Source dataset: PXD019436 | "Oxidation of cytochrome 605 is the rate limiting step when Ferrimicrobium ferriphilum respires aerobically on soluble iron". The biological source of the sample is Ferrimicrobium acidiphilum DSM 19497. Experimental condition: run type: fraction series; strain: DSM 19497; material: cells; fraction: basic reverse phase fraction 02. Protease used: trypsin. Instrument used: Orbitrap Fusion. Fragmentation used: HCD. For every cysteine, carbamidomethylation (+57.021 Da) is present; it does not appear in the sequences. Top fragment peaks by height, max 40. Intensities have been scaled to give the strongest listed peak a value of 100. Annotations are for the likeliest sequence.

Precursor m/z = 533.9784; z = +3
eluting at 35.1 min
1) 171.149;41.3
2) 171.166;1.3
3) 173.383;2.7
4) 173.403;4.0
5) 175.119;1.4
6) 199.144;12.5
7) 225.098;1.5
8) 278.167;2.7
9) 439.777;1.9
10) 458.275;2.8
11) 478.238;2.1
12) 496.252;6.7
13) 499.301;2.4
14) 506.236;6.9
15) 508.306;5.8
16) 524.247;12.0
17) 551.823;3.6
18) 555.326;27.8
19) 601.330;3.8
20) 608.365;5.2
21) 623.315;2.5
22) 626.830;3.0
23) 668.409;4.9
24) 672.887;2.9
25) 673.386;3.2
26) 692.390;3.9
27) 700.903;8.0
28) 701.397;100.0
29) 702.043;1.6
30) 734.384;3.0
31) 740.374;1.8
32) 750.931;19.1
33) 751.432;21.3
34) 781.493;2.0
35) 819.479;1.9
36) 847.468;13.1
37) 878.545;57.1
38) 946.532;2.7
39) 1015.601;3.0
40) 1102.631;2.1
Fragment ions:
y1 175.119
y4 458.275
y5 555.326
y5²⁺ 278.167
y6 668.409
y7 781.493
y8 878.545
y8²⁺ 439.777
y9 1015.601
y9²⁺ 508.306
y10 1102.631
y10²⁺ 551.823
y11²⁺ 608.365
y12²⁺ 672.887
y13²⁺ 701.397
y14²⁺ 750.931
b2 199.144
y9-H2O²⁺ 499.301
y13-H2O²⁺ 692.390
a2 171.149
internal SH 225.098
y12²⁺+i 673.386
y14²⁺+i 751.432
Sequences that fit:
1) VVGQ[Deamidated]LSHPLLPPSVR (confidence 99%)
PTMs: deamidation on Q4 | Formula: C73H122N20O20 | Error: -0.7 ppm | Matched intensity: 81% | Backbone bonds with an ion: 12 of 14 | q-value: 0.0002 | Taxon: Ferrimicrobium acidiphilum | Precursor neutral mass: 1598.913 Da | Order taken from the database: P12-V14